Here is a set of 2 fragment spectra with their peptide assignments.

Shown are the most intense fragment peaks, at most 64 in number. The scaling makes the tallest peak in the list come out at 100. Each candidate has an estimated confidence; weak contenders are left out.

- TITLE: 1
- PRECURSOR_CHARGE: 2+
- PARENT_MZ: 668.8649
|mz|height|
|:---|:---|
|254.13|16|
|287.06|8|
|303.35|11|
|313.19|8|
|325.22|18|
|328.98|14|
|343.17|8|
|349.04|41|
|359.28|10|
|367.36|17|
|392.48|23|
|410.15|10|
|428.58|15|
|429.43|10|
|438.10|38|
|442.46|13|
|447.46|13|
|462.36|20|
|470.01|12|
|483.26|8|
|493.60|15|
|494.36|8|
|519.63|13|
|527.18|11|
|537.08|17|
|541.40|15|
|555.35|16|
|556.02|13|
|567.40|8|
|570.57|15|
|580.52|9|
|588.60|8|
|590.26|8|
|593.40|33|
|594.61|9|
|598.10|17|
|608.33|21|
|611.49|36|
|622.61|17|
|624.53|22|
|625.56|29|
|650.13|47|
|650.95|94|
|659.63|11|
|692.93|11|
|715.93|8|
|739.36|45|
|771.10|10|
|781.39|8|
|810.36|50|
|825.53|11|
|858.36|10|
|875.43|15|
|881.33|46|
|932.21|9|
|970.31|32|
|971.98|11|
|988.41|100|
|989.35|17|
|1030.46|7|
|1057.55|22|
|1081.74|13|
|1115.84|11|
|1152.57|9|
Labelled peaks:
ion	m/z
y3 +SSR	349.04
y4 +I	462.36
y6 +NY	739.36
y7 +A	810.36
y8 +A	881.33
y10++ +SL	541.40
y11 +A	1152.57
b4	343.17
b6 +LA	527.18
b7 +A	598.10
b9 +NY	875.43
b10 +I	988.41
b4-H2O	325.22
b5-H2O	438.10
b9-NH3	858.36
b11-H2O	1057.55
b10 13C	989.35
Matches:
- ALASLAANYISSR: high, 99%
Modified residues: none; Taxon: Serendipita vermifera; Observed mass: 1335.715 Da

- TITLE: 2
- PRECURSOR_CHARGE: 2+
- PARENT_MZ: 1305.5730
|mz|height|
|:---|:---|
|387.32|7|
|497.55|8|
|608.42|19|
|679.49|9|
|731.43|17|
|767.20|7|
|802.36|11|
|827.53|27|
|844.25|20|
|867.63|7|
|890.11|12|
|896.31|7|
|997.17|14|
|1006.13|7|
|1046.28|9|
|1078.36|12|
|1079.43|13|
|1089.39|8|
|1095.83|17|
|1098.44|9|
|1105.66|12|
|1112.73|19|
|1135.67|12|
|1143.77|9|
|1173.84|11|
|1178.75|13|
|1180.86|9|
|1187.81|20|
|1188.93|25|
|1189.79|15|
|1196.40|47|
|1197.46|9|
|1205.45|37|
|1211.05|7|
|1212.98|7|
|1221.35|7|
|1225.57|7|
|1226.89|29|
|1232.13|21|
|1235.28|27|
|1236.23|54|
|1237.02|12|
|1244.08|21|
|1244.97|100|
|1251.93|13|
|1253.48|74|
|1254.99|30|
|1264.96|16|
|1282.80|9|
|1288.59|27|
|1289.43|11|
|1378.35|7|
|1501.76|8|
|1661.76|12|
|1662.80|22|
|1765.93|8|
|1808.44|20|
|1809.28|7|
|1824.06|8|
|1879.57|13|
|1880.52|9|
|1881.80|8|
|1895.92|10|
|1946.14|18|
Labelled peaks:
ion	m/z
y4	387.32
y7 +ENT	731.43
y8 +A	802.36
y12	1378.35
y22++	1205.45
b15	1661.76
b16 +F	1808.44
b17 +A	1879.57
b22++	1196.40
b23++ or y23-H2O++	1253.48
b16 13C	1809.28
b17 13C	1880.52
Matches:
- SNPSQAIM[Oxidation]NADSHEYFAENTPALS: fairly high, 90%
Modified residues: oxidation on M8; Taxon: Serendipita vermifera; Observed mass: 2609.131 Da

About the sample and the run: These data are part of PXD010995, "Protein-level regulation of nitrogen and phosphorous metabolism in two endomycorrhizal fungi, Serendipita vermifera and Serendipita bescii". Organism: Serendipita vermifera MAFF 305830. Recorded for this sample: method: 2D LC-MS/MS, LTQ Orbitrap. Cleavage enzyme: trypsin. Fragment tolerance: 0.5 m/z.